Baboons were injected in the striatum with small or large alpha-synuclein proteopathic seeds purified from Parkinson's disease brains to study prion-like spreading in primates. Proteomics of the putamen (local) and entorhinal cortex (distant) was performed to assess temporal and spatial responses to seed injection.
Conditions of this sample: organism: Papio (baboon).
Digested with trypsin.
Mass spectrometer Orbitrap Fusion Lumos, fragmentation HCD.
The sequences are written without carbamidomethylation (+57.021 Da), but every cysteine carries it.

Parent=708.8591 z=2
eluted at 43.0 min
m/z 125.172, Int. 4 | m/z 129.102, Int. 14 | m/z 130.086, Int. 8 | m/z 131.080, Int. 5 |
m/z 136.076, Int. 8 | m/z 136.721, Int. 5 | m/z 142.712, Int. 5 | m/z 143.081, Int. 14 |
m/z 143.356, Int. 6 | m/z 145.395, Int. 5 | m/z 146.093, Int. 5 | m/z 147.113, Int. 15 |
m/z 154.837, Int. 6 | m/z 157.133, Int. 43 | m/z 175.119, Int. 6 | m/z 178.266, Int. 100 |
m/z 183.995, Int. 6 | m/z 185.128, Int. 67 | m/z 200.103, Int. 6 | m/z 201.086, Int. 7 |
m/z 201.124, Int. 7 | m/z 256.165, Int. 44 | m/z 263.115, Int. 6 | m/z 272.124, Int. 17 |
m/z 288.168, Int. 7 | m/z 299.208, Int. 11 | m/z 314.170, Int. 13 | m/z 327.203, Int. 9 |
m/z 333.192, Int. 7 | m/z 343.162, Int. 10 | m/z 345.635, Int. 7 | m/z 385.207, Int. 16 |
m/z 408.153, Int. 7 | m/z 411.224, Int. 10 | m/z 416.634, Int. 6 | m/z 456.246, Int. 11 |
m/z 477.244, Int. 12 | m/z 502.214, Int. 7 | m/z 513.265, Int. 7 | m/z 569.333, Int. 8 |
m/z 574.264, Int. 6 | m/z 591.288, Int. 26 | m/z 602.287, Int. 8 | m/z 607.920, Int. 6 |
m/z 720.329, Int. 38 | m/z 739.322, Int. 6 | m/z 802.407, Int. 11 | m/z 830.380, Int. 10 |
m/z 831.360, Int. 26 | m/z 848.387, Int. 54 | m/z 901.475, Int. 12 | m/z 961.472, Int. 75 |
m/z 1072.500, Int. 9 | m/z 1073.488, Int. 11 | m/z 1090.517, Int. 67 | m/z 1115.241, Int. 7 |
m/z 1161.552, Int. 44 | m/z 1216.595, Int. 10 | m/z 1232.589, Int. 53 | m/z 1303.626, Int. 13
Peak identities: 961.472 [y8], 185.128 [b2], 1090.517 [y9], 848.387 [y7], 1232.589 [y11], 1161.552 [y10], 256.165 [b3], 157.133 [a2], 720.329 [y6], 591.288 [y5], 831.360 [y7-NH3], 272.124 [internal AAE], 385.207 [internal AAEL], 147.113 [y1], 143.081 [internal AA], 129.102 [y1-H2O], 1303.626 [y12], 314.170 [internal AEL], 477.244 [y4], 456.246 [b5], 299.208 [a4], 1073.488 [y9-NH3], 830.380 [y7-H2O], 343.162 [internal AAAE], 327.203 [b4], 1072.500 [y9-H2O], 130.086 [y1-NH3], 569.333 [b6], 333.192 [y2], 201.086 [internal AE], 574.264 [y5-NH3]
Candidates, best first:
  LAAAELQENGSWK (confidence 0.99)
Modified residues: none | Elemental formula: C62H97N17O21 | Mass error: -0.6 ppm | Share of listed intensity explained: 72% | Cleavages seen: 11 of 12 | Neutral mass: 1415.704 Da